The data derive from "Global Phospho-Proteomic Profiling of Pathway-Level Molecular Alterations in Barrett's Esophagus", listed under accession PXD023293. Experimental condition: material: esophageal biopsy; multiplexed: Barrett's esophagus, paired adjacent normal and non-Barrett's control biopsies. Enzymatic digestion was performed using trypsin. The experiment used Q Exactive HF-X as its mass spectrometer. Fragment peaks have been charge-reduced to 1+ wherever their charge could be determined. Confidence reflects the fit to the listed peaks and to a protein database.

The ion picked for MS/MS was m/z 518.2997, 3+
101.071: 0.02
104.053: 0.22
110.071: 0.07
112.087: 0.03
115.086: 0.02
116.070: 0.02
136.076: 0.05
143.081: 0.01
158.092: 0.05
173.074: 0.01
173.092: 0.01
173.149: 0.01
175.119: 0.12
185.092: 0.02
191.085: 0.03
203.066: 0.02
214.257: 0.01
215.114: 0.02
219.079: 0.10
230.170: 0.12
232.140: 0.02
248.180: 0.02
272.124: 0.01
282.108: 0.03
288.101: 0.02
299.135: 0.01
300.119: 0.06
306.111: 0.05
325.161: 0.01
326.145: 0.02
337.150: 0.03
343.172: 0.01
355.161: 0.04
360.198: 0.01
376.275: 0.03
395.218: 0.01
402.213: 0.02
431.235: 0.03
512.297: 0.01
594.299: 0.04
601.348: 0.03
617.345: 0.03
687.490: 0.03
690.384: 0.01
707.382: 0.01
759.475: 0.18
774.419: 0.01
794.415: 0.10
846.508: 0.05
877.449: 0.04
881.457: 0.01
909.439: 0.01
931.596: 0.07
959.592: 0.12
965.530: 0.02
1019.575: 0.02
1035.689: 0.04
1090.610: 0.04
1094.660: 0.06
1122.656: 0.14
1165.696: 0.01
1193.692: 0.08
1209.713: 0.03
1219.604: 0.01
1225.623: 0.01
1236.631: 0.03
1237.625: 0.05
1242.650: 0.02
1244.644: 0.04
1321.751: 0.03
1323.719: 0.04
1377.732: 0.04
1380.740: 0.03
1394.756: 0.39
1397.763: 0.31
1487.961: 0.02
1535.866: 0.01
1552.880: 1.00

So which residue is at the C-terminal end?
Residue: arginine (R).

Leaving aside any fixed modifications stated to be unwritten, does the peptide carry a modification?
Yes, report a TMT 6/10/11-plex tag on the N-terminus and a TMT 6/10/11-plex tag on K2.

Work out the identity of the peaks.
175.119  y1
232.140  y2
360.198  y3
431.235  y4
594.299  y5
707.382  y6
794.415  y7
909.439  y8
759.475  b3
846.508  b4
959.592  b5
1122.656  b6
1193.692  b7
1321.751  b8
158.092  y1-NH3
215.114  y2-NH3
343.172  y3-NH3
931.596  a5
1094.660  a6
1165.696  a7
512.297  parent-H2O+++
1552.880  parent
101.071  imm(Q)
112.087  imm(R-NH3)
136.076  imm(Y)
230.170  whole tag

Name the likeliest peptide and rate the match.
[TMT6plex]-GK[TMT6plex]DSLYAQGR [very strong, 99%]

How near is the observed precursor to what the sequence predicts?
m/z (calc) = 518.2998; error = -0.1 ppm.